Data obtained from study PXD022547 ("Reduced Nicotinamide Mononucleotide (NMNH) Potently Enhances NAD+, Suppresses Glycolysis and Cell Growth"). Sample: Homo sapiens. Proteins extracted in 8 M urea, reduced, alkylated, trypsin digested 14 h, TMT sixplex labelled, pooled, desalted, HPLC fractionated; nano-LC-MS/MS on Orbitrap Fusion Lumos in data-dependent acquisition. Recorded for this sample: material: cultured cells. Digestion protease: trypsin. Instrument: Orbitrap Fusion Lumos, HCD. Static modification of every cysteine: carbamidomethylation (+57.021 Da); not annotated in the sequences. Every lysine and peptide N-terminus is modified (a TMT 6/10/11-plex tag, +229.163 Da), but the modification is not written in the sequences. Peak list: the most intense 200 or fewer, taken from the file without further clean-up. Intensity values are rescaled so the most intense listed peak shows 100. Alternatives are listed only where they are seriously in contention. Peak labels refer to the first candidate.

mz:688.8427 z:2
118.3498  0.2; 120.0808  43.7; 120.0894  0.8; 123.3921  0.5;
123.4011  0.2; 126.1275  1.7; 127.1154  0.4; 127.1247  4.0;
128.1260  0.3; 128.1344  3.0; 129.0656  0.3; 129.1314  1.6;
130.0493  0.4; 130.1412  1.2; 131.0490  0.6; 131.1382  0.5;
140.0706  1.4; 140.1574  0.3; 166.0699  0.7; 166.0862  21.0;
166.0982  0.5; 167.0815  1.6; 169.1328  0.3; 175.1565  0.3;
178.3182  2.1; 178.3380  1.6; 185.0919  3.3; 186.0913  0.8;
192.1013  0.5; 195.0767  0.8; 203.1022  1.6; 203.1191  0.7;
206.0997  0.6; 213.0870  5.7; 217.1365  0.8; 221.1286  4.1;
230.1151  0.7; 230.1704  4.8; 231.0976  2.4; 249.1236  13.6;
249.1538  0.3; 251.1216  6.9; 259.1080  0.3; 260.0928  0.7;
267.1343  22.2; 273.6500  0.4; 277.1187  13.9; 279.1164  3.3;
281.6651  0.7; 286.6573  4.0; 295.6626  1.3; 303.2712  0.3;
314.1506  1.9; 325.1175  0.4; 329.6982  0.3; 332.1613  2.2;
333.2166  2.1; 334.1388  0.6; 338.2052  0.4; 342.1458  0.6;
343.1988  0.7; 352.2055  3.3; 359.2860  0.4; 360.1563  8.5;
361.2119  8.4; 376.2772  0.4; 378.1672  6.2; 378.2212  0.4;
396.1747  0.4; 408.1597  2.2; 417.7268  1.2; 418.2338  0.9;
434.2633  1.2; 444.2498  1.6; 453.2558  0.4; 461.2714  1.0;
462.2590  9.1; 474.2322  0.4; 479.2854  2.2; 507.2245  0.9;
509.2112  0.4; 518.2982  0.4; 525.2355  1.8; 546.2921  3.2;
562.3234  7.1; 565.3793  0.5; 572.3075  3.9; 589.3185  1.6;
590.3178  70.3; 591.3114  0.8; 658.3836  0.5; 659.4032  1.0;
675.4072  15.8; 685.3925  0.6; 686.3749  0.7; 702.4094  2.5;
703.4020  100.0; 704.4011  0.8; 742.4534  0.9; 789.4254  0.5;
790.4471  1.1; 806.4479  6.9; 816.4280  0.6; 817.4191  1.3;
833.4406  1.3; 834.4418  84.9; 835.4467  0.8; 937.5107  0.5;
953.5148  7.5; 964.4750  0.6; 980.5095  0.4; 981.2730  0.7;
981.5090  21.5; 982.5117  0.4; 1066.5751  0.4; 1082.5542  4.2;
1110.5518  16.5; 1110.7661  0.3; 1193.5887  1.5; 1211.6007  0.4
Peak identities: 361.2119 b1, 462.2590 b2, 591.3114 b3, 816.4280 b5, 444.2498 b2-H2O, 333.2166 a1, 434.2633 a2, 230.1704 whole tag, 126.1275 reporter ion, 127.1247 reporter ion, 128.1260 reporter ion, 128.1344 reporter ion, 129.1314 reporter ion, 130.1412 reporter ion, 131.1382 reporter ion
Top candidate: MTEPQNSQGR
Posterior probability: 60%
Not ruled out: another sequence or form (40%)
Measured neutral mass: 1375.671 Da